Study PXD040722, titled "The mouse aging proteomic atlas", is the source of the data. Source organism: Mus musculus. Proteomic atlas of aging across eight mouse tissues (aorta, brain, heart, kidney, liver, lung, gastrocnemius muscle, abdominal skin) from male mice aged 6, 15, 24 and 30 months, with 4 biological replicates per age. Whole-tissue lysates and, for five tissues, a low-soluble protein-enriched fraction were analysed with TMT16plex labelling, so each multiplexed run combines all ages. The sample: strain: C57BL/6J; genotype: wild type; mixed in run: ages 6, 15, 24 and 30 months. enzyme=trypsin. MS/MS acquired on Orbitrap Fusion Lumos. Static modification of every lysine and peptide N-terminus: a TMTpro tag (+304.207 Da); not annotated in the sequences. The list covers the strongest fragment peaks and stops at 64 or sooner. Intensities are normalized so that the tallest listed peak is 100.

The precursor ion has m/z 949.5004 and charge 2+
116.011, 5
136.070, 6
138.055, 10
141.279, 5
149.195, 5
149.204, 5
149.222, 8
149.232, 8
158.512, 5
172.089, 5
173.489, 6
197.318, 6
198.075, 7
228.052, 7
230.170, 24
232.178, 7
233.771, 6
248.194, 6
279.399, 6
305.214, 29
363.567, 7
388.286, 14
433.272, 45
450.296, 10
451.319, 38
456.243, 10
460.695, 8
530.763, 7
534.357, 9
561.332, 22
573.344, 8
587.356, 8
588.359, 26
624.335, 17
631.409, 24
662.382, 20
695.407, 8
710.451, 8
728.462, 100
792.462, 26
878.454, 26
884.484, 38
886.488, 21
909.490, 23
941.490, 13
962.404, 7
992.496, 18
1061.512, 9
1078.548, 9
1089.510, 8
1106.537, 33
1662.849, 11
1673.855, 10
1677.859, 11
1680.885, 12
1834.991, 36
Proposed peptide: QQTTDNNPPM[+15.9949]K
Certainty: near certain
PTMs: oxidation on M10
Cleavages seen: 8 of 10
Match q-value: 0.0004
Species: Mus musculus
Order not fixed by the main ion series: T4-D5, P9-M10
Ions assigned: 305.21 = whole tag; 433.27 = b1; 451.32 = y1; 534.36 = y2-CH4SO; 561.33 = b2; 631.41 = y3-CH4SO; 662.38 = b3; 695.41 = y3; 728.46 = y4-CH4SO; 792.46 = y4; 878.45 = b5; 992.50 = b6; 1078.55 = a7; 1089.51 = b7-NH3; 1106.54 = b7